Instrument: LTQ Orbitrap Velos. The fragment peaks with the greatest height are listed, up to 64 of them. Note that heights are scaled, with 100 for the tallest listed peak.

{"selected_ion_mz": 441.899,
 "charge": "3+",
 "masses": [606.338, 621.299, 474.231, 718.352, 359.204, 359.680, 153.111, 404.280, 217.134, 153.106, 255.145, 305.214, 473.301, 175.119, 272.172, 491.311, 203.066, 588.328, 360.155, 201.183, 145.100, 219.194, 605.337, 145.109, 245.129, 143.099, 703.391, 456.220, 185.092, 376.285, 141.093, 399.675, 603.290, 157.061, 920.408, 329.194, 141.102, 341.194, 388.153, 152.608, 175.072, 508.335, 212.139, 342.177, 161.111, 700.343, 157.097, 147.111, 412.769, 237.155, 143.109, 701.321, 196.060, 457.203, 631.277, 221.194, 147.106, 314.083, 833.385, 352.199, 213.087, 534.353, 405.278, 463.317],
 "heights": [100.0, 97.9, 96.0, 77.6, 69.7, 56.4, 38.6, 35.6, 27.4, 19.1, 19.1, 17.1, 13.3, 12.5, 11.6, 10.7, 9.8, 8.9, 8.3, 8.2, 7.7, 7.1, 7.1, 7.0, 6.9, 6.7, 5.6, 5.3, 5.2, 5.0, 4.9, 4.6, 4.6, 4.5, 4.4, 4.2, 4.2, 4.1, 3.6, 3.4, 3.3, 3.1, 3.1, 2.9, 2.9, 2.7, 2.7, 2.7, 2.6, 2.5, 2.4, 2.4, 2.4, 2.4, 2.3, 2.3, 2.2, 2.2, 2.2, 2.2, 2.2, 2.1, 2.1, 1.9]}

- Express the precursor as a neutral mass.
  From (m/z − 1.00728) × 3 we get 1322.675 Da.

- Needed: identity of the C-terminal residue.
  Arginine, written R.

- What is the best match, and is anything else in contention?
  * (itraq8)-VSDPFDSPR (0.99)

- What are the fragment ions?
  157.097  internal-SP-CO
175.072  internal-SD-CO
175.119  y1
185.092  internal-SP
203.066  internal-SD
213.087  internal-DP
217.134  internal-PF-CO
245.129  internal-PF
255.145  y2-NH3
272.172  y2
305.214  cleaved tag
341.194  y3-H2O
342.177  y3-NH3
359.204  y3
359.680  y6^2
360.155  internal-DPF
376.285  a1
404.280  b1
405.278  b1+i
456.220  y4-H2O
457.203  y4-NH3
463.317  a2
473.301  b2-H2O
474.231  y4
491.311  b2
588.328  b3-H2O
603.290  y5-H2O
606.338  b3
621.299  y5
700.343  y6-H2O
701.321  y6-NH3
703.391  b4
718.352  y6
833.385  y7
920.408  y8

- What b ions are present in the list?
  b1, b2, b3 and b4.

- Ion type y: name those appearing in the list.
  y1, y2, y3, y4, y5, y6, y7 and y8.